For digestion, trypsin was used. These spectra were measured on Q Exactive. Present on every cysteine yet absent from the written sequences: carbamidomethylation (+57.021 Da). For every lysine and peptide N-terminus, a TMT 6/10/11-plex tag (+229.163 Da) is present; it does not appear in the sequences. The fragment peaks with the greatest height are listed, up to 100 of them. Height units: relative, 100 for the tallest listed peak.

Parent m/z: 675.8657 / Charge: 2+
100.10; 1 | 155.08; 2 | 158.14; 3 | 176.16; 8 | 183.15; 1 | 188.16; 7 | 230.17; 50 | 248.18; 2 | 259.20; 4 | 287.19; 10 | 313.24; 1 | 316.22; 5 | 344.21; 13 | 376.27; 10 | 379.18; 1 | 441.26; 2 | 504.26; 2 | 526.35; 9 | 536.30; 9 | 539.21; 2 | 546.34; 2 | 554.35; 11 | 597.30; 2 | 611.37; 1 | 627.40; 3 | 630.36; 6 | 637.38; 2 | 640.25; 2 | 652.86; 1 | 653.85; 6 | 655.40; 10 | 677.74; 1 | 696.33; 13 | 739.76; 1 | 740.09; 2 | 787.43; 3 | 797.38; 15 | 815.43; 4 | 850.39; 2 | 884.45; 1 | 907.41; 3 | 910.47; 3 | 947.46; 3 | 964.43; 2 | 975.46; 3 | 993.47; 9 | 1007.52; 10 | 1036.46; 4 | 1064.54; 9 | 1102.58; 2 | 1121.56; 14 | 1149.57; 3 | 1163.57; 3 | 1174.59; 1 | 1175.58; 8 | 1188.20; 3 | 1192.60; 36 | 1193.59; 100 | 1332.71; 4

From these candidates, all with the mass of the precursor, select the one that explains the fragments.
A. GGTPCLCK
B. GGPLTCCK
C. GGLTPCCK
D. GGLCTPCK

Choose B, GGPLTCCK.

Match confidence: 0.99
Assigned peaks:
tag ion	230.17
a1	259.20
b1	287.19
a2	316.22
b2	344.21
y1	376.27
b3	441.26
y6^2+	504.26
a4	526.35
y2	536.30
b4	554.35
a5	627.40
b5-18	637.38
b5	655.40
y3	696.33
a6	787.43
y4	797.38
b6	815.43
y5	910.47
a7	947.46
b7	975.46
y6	1007.52
y7	1064.54